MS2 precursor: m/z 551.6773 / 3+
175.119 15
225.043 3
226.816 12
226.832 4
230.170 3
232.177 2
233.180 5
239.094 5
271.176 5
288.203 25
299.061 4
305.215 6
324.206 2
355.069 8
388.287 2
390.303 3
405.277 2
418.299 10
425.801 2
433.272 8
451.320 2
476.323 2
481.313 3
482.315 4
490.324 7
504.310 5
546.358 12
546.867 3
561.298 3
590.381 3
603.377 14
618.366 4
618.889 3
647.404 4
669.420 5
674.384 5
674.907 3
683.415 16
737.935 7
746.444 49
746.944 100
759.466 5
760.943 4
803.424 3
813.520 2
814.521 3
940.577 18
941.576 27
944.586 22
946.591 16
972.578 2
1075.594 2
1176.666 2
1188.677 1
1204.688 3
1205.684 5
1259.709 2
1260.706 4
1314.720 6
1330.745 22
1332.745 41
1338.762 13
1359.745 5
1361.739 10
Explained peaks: 175.119 [y1] | 288.203 [y2] | 561.298 [y5] | 674.384 [y6] | 803.424 [y7] | 618.366 [y8²⁺] | 418.299 [b1] | 425.801 [b2²⁺] | 490.324 [b3²⁺] | 546.867 [b4²⁺] | 590.381 [b5²⁺] | 618.889 [b6²⁺] | 683.415 [b7²⁺] | 271.176 [y2-NH3] | 674.907 [b7-NH3²⁺] | 390.303 [a1] | 305.215 [intact tag]
Leading candidate: [+304.2071]-IK[+304.2071]EISGELR
Match confidence: 95%
Formula: C61[13C]14H131N15[15N]4O21; Theoretical neutral mass: 1652.0118 Da; Mass error: -1.0 ppm; Bonds covered: 8 of 8; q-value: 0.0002; Taxon: Bdellovibrio bacteriovorus; Measured neutral mass: 1652.010 Da

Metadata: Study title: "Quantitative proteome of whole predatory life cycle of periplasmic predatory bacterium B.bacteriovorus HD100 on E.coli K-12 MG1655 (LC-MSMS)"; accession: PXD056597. Material from Bdellovibrio bacteriovorus HD100 was analysed. Sample details: strain: HD100 and K-12 MG1655; material: cell pellet; genotype: wild type; medium: Ca/HEPES buffer. The proteins were cleaved with trypsin. Instrument of acquisition: Orbitrap Fusion Lumos.